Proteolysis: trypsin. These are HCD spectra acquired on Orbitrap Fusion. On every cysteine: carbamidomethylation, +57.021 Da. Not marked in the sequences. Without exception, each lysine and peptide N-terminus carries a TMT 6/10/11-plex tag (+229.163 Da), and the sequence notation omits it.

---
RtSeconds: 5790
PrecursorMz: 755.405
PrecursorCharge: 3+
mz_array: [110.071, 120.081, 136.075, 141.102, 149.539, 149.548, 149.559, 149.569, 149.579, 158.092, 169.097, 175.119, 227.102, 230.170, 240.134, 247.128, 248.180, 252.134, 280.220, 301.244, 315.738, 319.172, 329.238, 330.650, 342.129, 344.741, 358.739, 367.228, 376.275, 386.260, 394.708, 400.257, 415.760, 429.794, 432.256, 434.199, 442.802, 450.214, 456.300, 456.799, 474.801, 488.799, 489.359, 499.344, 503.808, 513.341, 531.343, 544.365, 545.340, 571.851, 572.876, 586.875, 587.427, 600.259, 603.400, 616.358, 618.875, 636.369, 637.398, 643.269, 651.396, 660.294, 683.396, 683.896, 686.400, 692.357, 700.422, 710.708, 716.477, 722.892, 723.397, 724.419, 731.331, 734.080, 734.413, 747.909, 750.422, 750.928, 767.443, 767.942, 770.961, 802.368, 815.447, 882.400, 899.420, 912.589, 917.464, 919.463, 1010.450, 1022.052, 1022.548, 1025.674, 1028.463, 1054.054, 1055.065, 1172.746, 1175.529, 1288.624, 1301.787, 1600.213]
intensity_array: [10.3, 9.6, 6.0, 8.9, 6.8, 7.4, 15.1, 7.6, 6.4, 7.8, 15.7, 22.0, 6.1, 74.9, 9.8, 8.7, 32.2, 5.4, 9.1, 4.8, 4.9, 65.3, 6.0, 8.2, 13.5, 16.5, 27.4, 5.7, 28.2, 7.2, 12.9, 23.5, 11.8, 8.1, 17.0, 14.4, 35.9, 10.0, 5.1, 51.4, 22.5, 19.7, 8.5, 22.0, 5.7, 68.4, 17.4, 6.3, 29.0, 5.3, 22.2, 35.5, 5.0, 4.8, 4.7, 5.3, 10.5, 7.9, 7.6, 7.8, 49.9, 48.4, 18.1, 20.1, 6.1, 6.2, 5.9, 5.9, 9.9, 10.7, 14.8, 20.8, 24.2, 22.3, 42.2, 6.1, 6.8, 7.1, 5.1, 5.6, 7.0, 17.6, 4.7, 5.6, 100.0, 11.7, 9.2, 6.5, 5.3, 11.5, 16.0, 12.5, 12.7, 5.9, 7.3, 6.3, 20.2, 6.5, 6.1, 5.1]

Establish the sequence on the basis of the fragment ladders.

The neutral mass calculated from the precursor m/z 755.405 and charge 3+ is 2263.193 Da.

The y series is read from the C-terminus and starts from water plus a proton (19.018):
y1 175.119: +156.101 = R
y3 319.172: +144.053 = maybe G + S; order not shown
y4 434.199: +115.027 = D
y6 660.294: +226.095 = maybe E + P; order not shown
y7 731.331: +71.037 = A
y8 802.368: +71.037 = A
y9 899.420: +97.052 = P
y10 1028.463: +129.043 = E
y11 1175.529: +147.066 = F
y12 1288.624: +113.095 = L/I
Difference between MH+ and the last y ion: 975.58 = residues not identified by this step

b ladder from the N-terminus, baseline proton = 1.007:
b1 587.427: +586.420 = K(+229.16) with the terminal +229.16
b2 716.477: +129.050 = E

b 716.477 plus y 1288.624 differs from the neutral mass plus two protons by 260.11 = maybe L/I + M(+15.99), or P + Y; order not shown

From these steps alone: KE{260.11}LFEPAA{226.095}D{144.053}R. L stands for leucine or isoleucine, which have the same mass.

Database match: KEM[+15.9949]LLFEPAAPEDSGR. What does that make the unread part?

M[+15.9949]L accounts for the 260.11 gap (calc. 260.119).
PE accounts for the 226.095 gap (calc. 226.095).
SG accounts for the 144.053 gap (calc. 144.053).
Calculated mass 2263.192 Da; observed 2263.193 Da.

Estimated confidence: 99%
Assignments:
m/z 899.420: y9
m/z 230.170: whole tag
m/z 319.172: y3
m/z 660.294: y6
m/z 545.340: b5++
m/z 358.739: b2++
m/z 731.331: y7
m/z 175.119: y1
m/z 1175.529: y11
m/z 683.896: b7++ M+1
m/z 488.799: b4++
m/z 683.396: b7++
m/z 802.368: y8
m/z 432.256: b3++
m/z 434.199: y4
m/z 342.129: int. PED
m/z 1028.463: y10
m/z 1025.674: b5-CH4SO
m/z 912.589: b4-CH4SO
m/z 618.875: b6++
m/z 450.214: y9++
m/z 716.477: b2
m/z 240.134: int. PAA
m/z 120.081: imm(F)
m/z 330.650: y6++
m/z 643.269: y6-NH3
m/z 158.092: y1-NH3
m/z 1288.624: y12
m/z 1172.746: b6-CH4SO
m/z 1301.787: b7-CH4SO
m/z 767.942: b9++ M+1
m/z 882.400: y9-NH3
m/z 1010.450: y10-H2O
m/z 767.443: b9++
m/z 587.427: b1